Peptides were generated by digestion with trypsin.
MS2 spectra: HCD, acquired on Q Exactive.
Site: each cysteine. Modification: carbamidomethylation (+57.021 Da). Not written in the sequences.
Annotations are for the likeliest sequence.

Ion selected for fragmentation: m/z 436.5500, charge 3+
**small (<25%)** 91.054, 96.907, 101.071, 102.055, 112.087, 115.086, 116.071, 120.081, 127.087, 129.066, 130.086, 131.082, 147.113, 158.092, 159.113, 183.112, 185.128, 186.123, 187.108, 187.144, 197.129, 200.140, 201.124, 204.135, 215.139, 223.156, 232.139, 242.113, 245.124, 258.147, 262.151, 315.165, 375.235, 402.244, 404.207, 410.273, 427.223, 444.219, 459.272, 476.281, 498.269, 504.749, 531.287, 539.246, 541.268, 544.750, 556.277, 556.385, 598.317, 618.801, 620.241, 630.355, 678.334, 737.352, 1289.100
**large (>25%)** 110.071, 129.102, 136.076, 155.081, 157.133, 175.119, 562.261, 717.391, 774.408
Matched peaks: 175.12 is y1, 262.15 is y2, 375.24 is y3, 476.28 is y4, 737.35 is y6, 504.75 is y8++, 562.26 is y9++, 618.80 is y10++, 185.13 is b2, 158.09 is y1-NH3, 245.12 is y2-NH3, 157.13 is a2, 112.09 is R-NH3 immonium
Likeliest peptide: ALDRDCTTLSR
Assignment confidence: 99%
Mods: only the fixed ones | Bonds covered: 8 of 10 | Measured neutral mass: 1306.628 Da | Order taken from the database: R4-D5, C6-T7